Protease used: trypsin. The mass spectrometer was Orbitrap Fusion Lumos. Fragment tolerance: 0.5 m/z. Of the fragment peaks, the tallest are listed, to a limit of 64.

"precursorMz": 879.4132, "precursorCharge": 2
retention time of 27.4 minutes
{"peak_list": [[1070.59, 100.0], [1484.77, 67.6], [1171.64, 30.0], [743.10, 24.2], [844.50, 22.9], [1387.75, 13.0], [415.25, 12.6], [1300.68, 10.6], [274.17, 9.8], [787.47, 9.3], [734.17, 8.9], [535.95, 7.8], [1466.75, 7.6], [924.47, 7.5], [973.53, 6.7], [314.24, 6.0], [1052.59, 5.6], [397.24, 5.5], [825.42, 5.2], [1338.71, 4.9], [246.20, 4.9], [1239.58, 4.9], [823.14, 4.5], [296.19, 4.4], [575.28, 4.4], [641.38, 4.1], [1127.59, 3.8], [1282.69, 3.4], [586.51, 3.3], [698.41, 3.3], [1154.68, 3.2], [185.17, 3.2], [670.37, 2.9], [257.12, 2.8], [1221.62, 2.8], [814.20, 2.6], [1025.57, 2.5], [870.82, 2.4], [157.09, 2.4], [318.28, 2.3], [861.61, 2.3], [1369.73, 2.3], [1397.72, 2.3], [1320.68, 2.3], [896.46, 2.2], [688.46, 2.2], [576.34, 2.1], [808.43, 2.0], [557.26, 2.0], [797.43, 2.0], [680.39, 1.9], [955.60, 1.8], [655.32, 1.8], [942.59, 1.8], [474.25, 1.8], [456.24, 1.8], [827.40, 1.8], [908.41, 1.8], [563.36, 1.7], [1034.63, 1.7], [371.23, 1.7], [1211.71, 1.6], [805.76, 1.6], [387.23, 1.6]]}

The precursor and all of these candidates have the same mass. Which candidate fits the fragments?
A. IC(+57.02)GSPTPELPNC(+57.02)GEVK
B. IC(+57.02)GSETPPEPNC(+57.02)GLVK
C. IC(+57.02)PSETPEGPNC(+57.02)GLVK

(C)
Matched b and y ions stand at 8 for A, 9 for B and 17 for C.

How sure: 0.99
Marked peaks: b2-NH3 257.12, b2 274.17, b3 371.23, y10++ 535.95, y5 576.34, y11++ 586.51, b6-H2O 670.37, b6 688.46, y14-H2O++ 734.17, y14++ 743.10, y7 787.47, y15++ 823.14, y8 844.50, b8-H2O 896.46, y9 973.53, y10-H2O 1052.59, y10 1070.59, y11 1171.64, y12-H2O 1282.69, y12 1300.68, y13-H2O 1369.73, y13 1387.75, y14-H2O 1466.75, y14 1484.77